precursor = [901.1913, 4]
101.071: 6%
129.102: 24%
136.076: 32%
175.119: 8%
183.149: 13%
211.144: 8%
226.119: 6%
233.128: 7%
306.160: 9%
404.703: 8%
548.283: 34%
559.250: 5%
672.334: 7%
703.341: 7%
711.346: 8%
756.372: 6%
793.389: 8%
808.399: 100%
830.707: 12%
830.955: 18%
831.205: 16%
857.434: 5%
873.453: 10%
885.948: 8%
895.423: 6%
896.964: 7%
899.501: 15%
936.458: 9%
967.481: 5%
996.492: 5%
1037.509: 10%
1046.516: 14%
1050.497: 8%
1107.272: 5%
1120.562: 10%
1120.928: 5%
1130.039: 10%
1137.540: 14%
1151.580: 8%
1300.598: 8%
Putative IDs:
#1 DWKEIKVPSSWQTQGYGTPIYSNQPYPFER [near certain]
Elemental formula: C167H237N41O49
Matched intensity: 69%
Backbone bonds with an ion: 16 of 29
Precursor neutral mass: 3600.736 Da
Ions assigned:
- 175.12: y1
- 226.12: y3^2+
- 548.28: y4
- 711.35: y5
- 808.40: y6
- 404.70: y6^2+
- 936.46: y7
- 1050.50: y8
- 1137.54: y9
- 1300.60: y10
- 559.25: b4
- 672.33: b5
- 899.50: b7
- 857.43: b14^2+
- 885.95: b15^2+
- 967.48: b16^2+
- 1046.52: b18^2+
- 1151.58: b20^2+
- 1037.51: b18-H2O^2+
- 183.15: PI-CO internal
- 211.14: PI internal
- 703.34: PIYSNQ internal
- 101.07: immonium Q
- 136.08: immonium Y

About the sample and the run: The sample comes from Akkermansia muciniphila ATCC BAA-835. The proteins were cleaved with trypsin. Measured on Orbitrap Exploris 480 (HCD).